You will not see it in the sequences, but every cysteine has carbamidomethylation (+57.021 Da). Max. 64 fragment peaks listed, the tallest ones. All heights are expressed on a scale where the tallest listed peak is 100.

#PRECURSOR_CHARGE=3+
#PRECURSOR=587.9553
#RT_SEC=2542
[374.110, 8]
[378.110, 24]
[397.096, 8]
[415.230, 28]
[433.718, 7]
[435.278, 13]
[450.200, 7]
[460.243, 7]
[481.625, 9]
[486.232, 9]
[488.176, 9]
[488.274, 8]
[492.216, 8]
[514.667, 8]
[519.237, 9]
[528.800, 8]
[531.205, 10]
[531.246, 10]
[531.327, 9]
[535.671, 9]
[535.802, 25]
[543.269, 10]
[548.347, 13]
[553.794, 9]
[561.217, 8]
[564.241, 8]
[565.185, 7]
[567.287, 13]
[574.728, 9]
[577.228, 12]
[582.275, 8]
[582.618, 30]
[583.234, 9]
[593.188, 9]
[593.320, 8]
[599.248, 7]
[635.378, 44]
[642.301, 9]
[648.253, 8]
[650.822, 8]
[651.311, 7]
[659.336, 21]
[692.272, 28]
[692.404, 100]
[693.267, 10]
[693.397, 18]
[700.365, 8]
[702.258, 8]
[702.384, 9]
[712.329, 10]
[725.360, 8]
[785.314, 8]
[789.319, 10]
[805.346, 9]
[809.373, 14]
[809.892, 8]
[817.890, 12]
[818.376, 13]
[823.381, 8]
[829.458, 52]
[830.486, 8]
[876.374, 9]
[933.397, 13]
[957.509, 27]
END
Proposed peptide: KGEMMDLQHGSLFLR
Match probability: 99%
Calculated monoisotopic mass: 1760.8702 Da; Error: -14.8 ppm; Cleavages seen: 8 of 14; Observed mass: 1760.844 Da; Order not shown by the fragments: K1-M5, F13-R15
Marked peaks: int MMD 378.110, y7++ 415.230, y3 435.278, y4-NH3 531.327, y9++ 535.802, y4 548.347, b10++ 564.241, precursor-NH3+++ 582.275, y10++ 593.320, b11-NH3++ 599.248, y5 635.378, b6 692.272, y6 692.404, b7 805.346, y7 829.458, b8 933.397, y8 957.509

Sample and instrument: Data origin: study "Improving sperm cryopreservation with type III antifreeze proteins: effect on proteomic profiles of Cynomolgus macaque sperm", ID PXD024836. The sample: organism: Macaca fascicularis; material: sperm. For digestion, trypsin was used. Tandem mass spectra were obtained on timsTOF Pro.